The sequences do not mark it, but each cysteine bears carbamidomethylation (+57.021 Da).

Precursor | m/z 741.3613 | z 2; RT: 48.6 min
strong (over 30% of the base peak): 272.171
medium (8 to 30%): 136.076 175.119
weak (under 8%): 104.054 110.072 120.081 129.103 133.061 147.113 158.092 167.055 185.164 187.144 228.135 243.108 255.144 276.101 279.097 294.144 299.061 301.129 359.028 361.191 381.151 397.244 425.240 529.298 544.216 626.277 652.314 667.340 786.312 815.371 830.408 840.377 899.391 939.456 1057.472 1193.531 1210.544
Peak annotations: 110.07 imm(H) | 136.08 imm(Y) | 158.09 y(1)-NH3+ | 175.12 y(1)+ | 228.14 IN internal | 243.11 NQ internal | 255.14 y(2)-NH3+ | 272.17 y(2)+ | 294.14 b(3)-H2O+ | 301.13 YH internal | 381.15 HQD internal | 397.24 a(4)+ | 425.24 b(4)+ | 544.22 YHQD internal | 652.31 y(5)+ | 667.34 b(6)+ | 815.37 y(6)+ | 830.41 b(7)+ | 1057.47 y(8)+ | 1193.53 b(10)-NH3+ | 1210.54 b(10)+
Suggested sequence: (pyro)-QTVINQYHQDPR
Probability correct: 90%
Runners-up: n/a
PTMs: cyclisation to pyroglutamate on the N-terminus | Error: +1.5 ppm | Intensity explained: 73% | Bond coverage: 5 of 11

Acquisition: Sample details: organism: human gut metagenome; material: feces. Digestion was done with trypsin. The instrument in this experiment was Q Exactive HF.